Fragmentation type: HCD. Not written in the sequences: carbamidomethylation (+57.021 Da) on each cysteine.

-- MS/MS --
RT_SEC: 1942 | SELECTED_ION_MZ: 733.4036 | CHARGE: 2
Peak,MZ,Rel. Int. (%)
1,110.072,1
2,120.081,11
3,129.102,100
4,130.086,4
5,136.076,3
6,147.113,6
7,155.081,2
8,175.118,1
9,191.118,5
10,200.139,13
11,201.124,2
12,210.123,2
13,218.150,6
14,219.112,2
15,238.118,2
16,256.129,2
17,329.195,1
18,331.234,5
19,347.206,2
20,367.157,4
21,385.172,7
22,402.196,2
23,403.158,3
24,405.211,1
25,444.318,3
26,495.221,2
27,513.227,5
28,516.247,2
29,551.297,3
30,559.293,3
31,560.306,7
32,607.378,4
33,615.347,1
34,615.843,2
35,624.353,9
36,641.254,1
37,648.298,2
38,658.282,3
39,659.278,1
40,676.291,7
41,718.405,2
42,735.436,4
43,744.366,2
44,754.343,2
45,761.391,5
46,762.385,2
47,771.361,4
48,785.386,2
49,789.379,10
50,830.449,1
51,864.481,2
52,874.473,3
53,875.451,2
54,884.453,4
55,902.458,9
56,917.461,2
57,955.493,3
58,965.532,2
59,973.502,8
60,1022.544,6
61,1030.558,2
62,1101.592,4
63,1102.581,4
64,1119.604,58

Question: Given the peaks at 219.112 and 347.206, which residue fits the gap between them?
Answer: For a gap of 128.094, the match is lysine (K), with residue mass 128.095.

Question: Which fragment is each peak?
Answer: y1-H2O (129.102) | y10 (1119.604) | y2-H2O (200.139) | immonium F (120.081) | y11^2+ (624.353) | y10^2+ (560.306) | internal PGTEQY (676.291) | internal PGTE (385.172) | y2 (218.150) | y1 (147.113) | y9 (1022.544) | a2 (191.118) | internal PGTEQ (513.227) | y3 (331.234) | y1-NH3 (130.086) | y10-H2O (1101.592) | y5 (607.378) | y10-NH3 (1102.581) | y6 (735.436) | immonium Y (136.076) | y4 (444.318) | b10-H2O^2+ (559.293) | y10-H2O^2+ (551.297) | b2 (219.112) | y7 (864.481) | y11-NH3^2+ (615.843) | y6-NH3 (718.405) | internal PG (155.081) | y8 (965.532) | internal PGT (256.129) | b3 (347.206) | internal PGT-H2O (238.118) | y2-NH3 (201.124) | internal QYL (405.211) | b3-H2O (329.195) | y11-H2O^2+ (615.347)

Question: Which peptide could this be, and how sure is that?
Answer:
#1 FAKPGTEQYLLAK	confident, 99%

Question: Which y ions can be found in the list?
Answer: y1, y2, y3, y4, y5, y6, y7, y8, y9, y10 and y11.